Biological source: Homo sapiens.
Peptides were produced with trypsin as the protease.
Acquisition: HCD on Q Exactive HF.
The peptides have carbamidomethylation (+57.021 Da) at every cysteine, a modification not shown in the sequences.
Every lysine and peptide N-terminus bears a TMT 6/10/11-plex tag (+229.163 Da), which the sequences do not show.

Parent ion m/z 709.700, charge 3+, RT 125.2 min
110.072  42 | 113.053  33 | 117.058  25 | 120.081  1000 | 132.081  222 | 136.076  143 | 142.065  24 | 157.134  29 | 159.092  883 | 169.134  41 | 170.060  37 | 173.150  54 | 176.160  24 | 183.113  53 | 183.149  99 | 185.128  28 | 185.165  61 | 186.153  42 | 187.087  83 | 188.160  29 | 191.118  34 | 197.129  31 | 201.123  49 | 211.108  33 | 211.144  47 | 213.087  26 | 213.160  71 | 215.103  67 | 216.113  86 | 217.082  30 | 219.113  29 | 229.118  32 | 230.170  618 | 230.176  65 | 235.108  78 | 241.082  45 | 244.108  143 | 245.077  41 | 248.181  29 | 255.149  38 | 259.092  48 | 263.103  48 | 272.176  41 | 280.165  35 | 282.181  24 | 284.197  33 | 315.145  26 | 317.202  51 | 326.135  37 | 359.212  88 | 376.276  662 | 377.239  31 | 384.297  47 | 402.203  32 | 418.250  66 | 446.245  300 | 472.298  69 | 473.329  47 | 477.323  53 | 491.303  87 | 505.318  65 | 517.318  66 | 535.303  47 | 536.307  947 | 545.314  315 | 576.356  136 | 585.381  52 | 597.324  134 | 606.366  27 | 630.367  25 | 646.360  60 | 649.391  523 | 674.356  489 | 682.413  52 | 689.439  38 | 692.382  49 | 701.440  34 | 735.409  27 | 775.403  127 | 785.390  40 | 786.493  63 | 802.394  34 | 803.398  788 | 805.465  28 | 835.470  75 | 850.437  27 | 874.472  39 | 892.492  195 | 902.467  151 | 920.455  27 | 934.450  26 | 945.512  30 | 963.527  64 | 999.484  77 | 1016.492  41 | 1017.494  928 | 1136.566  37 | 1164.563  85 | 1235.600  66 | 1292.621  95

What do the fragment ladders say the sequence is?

A precursor at m/z 709.700 with charge 3+ means a neutral mass of 2126.078 Da.

y ladder as read from the C-terminus, with water plus a proton (19.018) as the base:
y1 376.276: +357.258 = K(+229.16)
y2 536.307: +160.031 = C(+57.02)
y3 649.391: +113.084 = L/I
y4 835.470: +186.079 = W
y5 892.492: +57.022 = G
y6 963.527: +71.035 = A
Taking the last y ion from MH+ leaves 1163.56 = a gap of unknown composition

In the b series, reading runs from the N-terminus and begins at a proton (1.007):
b1 317.202: +316.195 = S with the terminal +229.16
b2 446.245: +129.043 = E
b3 545.314: +99.069 = V
b4 674.356: +129.042 = E
b5 803.398: +129.042 = E
b6 902.467: +99.069 = V
b7 1017.494: +115.027 = D
b8 1164.563: +147.069 = F
b9 1235.600: +71.037 = A
b10 1292.621: +57.021 = G

Peptide match SEVEEVDFAGWLCK; calc. mass 2126.076 Da. The masses do not tell L from I, so that choice is not read from the ladders.

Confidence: secure
Peak assignments:
120.081 imm(F)
159.092 imm(W)
191.118 internal FA-CO
201.123 internal EV-CO
211.108 internal EV-H2O
215.103 internal VD
216.113 internal GW-CO
219.113 internal FA
229.118 internal EV
230.170 intact tag
235.108 internal DF-CO
241.082 internal EE-H2O
244.108 internal GW
259.092 internal EE
263.103 internal DF
315.145 internal AGW
317.202 b1
376.276 y1
418.250 a2
446.245 b2
517.318 a3
536.307 y2
545.314 b3
646.360 a4
649.391 y3
674.356 b4
775.403 a5
785.390 b5-H2O
803.398 b5
835.470 y4
874.472 a6
892.492 y5
902.467 b6
963.527 y6
999.484 b7-H2O
1017.494 b7
1136.566 a8
1164.563 b8
1235.600 b9
1292.621 b10